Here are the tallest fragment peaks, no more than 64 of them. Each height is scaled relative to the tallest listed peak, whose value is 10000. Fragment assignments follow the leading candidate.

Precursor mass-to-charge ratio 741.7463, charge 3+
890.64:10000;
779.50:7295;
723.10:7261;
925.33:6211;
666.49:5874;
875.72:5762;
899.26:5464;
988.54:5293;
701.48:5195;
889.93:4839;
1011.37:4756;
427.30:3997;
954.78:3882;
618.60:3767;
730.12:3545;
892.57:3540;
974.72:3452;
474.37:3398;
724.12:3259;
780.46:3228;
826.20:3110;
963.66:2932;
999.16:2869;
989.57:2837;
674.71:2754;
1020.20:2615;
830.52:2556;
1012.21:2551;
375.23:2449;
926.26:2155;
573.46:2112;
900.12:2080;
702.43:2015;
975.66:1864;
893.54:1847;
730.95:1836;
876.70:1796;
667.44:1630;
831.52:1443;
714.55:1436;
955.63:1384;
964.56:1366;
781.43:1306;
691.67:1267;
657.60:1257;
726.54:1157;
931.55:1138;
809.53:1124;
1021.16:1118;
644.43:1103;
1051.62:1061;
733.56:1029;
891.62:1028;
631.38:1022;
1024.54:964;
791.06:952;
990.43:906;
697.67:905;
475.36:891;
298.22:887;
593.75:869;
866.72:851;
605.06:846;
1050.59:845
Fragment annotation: 375.23 -> y3 | 474.37 -> y4 | 573.46 -> y5 | 644.43 -> y6 | 701.48 -> y7 | 830.52 -> y8 | 931.55 -> y9 | 988.54 -> y10 | 723.10 -> y15++ | 899.26 -> y19++ | 1020.20 -> y21++ | 298.22 -> b3 | 427.30 -> b4 | 892.57 -> b9 | 1050.59 -> b11 | 618.60 -> b13++ | 697.67 -> b15++ | 826.20 -> b18++ | 875.72 -> b19++ | 925.33 -> b20++ | 974.72 -> b21++ | 666.49 -> y14++ or b7 | 779.50 -> b8 or y16++ | 963.66 -> b10 or y20++ | 475.36 -> y4 isotope | 702.43 -> y7 isotope | 831.52 -> y8 isotope | 893.54 -> b9 isotope | 989.57 -> y10 isotope
Likeliest peptide: ALLEPAALIASNAGTEGAVVVEK
P(correct): 99%
Other possibilities: none found
Modifications: none | Error: +0.6 ppm | Protein's organism: Ceratopteris richardii | Order taken from the database: A1-L2, P5-L8, A10-S11, N12-A13, E22-K23

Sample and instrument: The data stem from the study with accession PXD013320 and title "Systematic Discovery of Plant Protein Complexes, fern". The sample derives from Ceratopteris richardii. Digested with trypsin. Spectrometer: Orbitrap Fusion. Fragment m/z values are accurate only to about 0.5.